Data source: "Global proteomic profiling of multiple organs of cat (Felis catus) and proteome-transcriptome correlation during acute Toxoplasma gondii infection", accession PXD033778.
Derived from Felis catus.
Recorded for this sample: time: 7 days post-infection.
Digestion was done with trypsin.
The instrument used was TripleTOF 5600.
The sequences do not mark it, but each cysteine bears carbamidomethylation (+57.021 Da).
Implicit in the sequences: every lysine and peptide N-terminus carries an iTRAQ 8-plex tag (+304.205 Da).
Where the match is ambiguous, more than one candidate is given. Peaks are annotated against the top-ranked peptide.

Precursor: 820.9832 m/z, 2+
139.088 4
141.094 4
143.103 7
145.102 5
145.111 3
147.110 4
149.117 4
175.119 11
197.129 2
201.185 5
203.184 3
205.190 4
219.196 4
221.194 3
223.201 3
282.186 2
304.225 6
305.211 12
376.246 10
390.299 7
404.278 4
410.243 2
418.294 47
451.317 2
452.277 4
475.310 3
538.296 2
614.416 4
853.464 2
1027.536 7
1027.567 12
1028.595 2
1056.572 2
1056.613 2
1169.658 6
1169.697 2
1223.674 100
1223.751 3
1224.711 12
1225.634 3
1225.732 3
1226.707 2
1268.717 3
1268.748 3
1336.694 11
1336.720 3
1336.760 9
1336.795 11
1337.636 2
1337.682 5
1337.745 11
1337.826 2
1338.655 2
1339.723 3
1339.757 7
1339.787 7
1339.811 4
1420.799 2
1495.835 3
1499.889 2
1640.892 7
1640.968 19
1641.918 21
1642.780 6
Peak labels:
- 175.119: y1
- 305.211: intact tag
- 390.299: a1
- 418.294: b1
- 538.296: PALQQ internal
- 614.416: b3
- 1027.567: y9
- 1223.674: y11
- 1640.968: precursor
Suggested sequence: LPVPALQQSLDR (prob. 85%)
Elemental formula: C66[13C]7H125N20[15N]O21
Monoisotopic mass: 1639.9564 Da
Error: -2.8 ppm
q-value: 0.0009
Taxon: Felis catus